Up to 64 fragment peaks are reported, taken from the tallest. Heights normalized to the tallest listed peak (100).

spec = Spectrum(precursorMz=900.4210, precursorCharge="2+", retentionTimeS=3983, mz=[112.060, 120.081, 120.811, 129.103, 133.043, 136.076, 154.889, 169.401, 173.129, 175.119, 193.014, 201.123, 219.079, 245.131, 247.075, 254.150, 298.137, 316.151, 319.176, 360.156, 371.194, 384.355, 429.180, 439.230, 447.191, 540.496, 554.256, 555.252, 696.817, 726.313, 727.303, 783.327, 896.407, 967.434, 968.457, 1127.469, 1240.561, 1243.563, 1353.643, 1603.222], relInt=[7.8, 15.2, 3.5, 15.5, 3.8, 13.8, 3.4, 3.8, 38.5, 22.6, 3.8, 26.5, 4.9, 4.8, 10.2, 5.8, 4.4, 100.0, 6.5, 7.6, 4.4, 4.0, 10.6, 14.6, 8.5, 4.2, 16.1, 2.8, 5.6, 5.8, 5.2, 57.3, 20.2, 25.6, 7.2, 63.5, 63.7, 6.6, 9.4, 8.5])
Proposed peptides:
  SIDMILC[+57.0215]AIGGDDTYR, 99%
Mods: carbamidomethylation on C7; Chemical formula: C75H122N20O27S2; Theoretical neutral mass: 1798.8230 Da; Precursor mass error: +2.5 ppm; Matched intensity: 78%; Protein: LD-carboxypeptidase (TPE_1744, S6A0J7); Position in protein: 70-85
Peak identities: 175.12 (y1); 439.23 (y3); 554.26 (y4); 726.31 (y6); 783.33 (y7); 896.41 (y8); 1127.47 (y10); 1240.56 (y11); 1353.64 (y12); 201.12 (b2); 316.15 (b3); 447.19 (b4); 298.14 (b3-H2O); 429.18 (b4-H2O); 173.13 (a2); 219.08 (DM-CO internal); 245.13 (MI internal); 247.08 (DM internal); 360.16 (IDM internal); 133.04 (imm C(cam)); 136.08 (imm Y)

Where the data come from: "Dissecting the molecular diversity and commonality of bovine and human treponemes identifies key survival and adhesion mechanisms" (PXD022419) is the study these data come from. The sample: organism: Treponema pedis; material: cell pellet. Protease: trypsin. The mass spectrometer was Q Exactive.